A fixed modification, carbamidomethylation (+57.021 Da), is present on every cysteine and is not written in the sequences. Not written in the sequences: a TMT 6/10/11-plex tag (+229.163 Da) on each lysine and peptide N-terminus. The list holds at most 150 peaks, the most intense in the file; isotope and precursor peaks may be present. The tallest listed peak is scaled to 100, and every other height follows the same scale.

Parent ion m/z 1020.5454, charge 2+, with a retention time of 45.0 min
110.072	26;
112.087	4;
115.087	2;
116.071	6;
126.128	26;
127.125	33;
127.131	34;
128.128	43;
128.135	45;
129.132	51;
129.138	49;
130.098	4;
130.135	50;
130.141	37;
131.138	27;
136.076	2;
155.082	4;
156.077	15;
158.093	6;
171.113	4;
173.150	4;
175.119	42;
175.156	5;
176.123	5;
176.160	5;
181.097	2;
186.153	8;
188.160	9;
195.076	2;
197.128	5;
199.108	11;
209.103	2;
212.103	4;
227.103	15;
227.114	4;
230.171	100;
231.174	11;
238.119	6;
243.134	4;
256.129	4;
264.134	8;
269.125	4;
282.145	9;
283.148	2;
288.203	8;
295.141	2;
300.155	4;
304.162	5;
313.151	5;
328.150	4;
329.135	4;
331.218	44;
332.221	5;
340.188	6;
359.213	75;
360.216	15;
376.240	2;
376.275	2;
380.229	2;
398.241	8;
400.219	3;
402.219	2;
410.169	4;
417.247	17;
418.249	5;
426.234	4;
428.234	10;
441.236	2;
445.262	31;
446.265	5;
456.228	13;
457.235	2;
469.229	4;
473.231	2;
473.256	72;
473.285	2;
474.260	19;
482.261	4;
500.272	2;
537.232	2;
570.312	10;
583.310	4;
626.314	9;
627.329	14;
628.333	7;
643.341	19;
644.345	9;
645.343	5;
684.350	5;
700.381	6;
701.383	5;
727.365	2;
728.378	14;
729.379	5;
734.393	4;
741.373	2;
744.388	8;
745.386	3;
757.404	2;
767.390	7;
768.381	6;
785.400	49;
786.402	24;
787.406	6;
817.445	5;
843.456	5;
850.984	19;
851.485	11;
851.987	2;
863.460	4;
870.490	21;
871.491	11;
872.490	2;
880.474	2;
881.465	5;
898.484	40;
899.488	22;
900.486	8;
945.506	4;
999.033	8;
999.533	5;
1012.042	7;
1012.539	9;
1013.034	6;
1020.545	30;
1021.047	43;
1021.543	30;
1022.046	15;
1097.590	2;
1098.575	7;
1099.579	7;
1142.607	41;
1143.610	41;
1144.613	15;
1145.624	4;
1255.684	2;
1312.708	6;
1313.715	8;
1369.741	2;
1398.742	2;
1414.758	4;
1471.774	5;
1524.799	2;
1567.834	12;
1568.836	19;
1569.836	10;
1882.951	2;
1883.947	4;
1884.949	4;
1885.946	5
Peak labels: 112.09 is immonium R-NH3, 126.13 is tag reporter, 127.13 is tag reporter, 127.13 is tag reporter, 128.13 is tag reporter, 128.14 is tag reporter, 129.13 is tag reporter, 129.14 is tag reporter, 130.14 is tag reporter, 130.14 is tag reporter, 131.14 is tag reporter, 155.08 is internal PG, 158.09 is y1-NH3, 171.11 is internal GI, 175.12 is y1, 176.12 is y1 isotope, 181.10 is internal PT-H2O, 199.11 is internal PT, 212.10 is internal NP, 227.10 is internal PE, 230.17 is cleaved tag, 231.17 is cleaved tag isotope, 238.12 is internal PGT-H2O, 243.13 is internal EI, 256.13 is internal PGT, 269.13 is internal NPG, 282.15 is internal PTT-H2O, 283.15 is internal PTT-H2O isotope, 300.16 is internal PTT, 304.16 is y2, 313.15 is internal PGTG, 328.15 is internal TPE, 331.22 is a1, 332.22 is a1 isotope, 340.19 is internal PEI, 359.21 is b1, 360.22 is b1 isotope, 400.22 is y3-NH3, 417.25 is y3, 418.25 is y3 isotope, 426.23 is internal PGTGI, 441.24 is internal TPEI, 445.26 is a2, 446.27 is a2 isotope, 456.23 is b2-NH3, 457.24 is b2-NH3 isotope, 469.23 is internal PEIE, 473.26 is b2, 474.26 is b2 isotope, 500.27 is internal PTTVT, 570.31 is b3, 626.31 is y5-NH3, 627.33 is b4, 628.33 is b4 isotope, 643.34 is y5, 644.35 is y5 isotope, 645.34 is y5 2nd isotope, 700.38 is a5, 701.38 is a5 isotope, 727.37 is y6-NH3, 728.38 is b5, 729.38 is b5 isotope, 744.39 is y6, 745.39 is y6 isotope, 757.40 is a6, 767.39 is b6-H2O, 785.40 is b6, 786.40 is b6 isotope, 787.41 is b6 2nd isotope, 843.46 is y7, 870.49 is a7, 871.49 is a7 isotope, 872.49 is a7 2nd isotope, 880.47 is b7-H2O, 881.47 is b7-NH3, 898.48 is b7, 899.49 is b7 isotope, 900.49 is b7 2nd isotope, 1020.55 is parent 2+, 1021.05 is parent 2+ isotope, 1021.54 is parent 2+ 2nd isotope, 1022.05 is parent 2+ 3rd isotope, 1142.61 is y10, 1143.61 is y10 isotope, 1144.61 is y10 2nd isotope, 1145.62 is y10 3rd isotope, 1255.68 is y11, 1312.71 is y12, 1313.72 is y12 isotope, 1567.83 is y15, 1568.84 is y15 isotope, 1569.84 is y15 2nd isotope
Proposed peptide: ENPGTGIPTTVTPEIER
Confidence in the match: confident, 99%
Formula: C85[13C]4H147N22[15N]O31
Calculated mass: 2039.0738 Da
Precursor error: +1.2 ppm
Bond coverage: 13 of 16
Neutral mass: 2039.076 Da
Order not fixed by the main ion series: P8-T10, P13-E14

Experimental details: Derived from Mus musculus. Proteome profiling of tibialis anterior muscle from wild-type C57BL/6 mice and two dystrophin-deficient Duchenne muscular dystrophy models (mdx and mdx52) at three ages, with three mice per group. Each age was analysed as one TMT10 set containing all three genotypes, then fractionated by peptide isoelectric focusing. The digest was prepared with trypsin. Note that the data were acquired on Q Exactive with HCD fragmentation.